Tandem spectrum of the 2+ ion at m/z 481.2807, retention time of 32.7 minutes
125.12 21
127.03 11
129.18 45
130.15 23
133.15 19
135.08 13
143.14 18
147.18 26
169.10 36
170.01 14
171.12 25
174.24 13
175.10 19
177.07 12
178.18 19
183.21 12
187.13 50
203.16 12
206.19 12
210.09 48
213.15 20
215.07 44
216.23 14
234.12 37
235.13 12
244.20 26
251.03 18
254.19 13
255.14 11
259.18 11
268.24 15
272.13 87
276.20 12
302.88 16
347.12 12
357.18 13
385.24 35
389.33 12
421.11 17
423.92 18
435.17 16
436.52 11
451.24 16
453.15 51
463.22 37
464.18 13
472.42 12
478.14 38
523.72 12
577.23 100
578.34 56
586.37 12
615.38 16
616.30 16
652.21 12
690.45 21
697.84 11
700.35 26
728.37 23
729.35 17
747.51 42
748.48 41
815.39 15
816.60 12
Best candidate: DVLRMISK 99%
Mods: none
Molecular formula: C41H76N12O12S
Monoisotopic mass: 960.5426 Da
Precursor mass error: +4.4 ppm
Backbone bonds with an ion: 6 of 7
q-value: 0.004
Neutral mass: 960.547 Da
Order not shown by the fragments: L3-R4
Annotated peaks:
* 147.18 = y1
* 187.13 = a2
* 215.07 = b2
* 234.12 = y2
* 347.12 = y3
* 423.92 = y7++
* 472.42 = precursor-H2O++
* 478.14 = y4
* 615.38 = b5
* 728.37 = b6
* 747.51 = y6
* 815.39 = b7

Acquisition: Sample from Sus scrofa domesticus. Experimental condition: strain: Duroc; material: seminal plasma extracellular vesicles; method: nano-LC C18, Orbitrap Fusion Lumos, positive mode, data-dependent acquisition. Enzymatic digestion was performed using trypsin. The fragmentation method was HCD. Fragment masses are of low resolution, good to about 0.5 m/z.